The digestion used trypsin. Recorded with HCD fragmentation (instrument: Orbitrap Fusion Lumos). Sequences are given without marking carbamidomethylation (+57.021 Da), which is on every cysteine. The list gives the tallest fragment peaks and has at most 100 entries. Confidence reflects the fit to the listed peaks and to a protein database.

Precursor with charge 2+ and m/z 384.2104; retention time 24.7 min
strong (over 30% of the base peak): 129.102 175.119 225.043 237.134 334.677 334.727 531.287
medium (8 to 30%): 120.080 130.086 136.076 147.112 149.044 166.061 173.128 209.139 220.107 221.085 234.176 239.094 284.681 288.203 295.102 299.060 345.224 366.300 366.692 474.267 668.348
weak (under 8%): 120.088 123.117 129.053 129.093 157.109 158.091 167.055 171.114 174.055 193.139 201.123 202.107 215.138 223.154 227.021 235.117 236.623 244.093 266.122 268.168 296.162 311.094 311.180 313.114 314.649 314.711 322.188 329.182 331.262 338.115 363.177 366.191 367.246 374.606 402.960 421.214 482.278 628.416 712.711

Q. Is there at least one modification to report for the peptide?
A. The answer is no.

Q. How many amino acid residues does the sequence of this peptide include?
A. 7 residues.

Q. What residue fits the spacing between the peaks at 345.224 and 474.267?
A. The separation is 129.043, consistent with glutamate (E) at residue mass 129.043.

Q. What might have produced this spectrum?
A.
* VHGEGLR (prob. 99%)

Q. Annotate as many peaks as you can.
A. y6^2+ 334.677 | y5 531.287 | b2 237.134 | y1 175.119 | a2 209.139 | y4 474.267 | y6 668.348 | y3 345.224 | y2 288.203 | y1-NH3 158.091 | int. GEG 244.093 | y1-H2O 157.109

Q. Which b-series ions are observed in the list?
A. b2.

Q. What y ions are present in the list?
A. y1, y2, y3, y4, y5 and y6.

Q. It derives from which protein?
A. Translocator protein (TSPO, P30536), residues 26 to 32.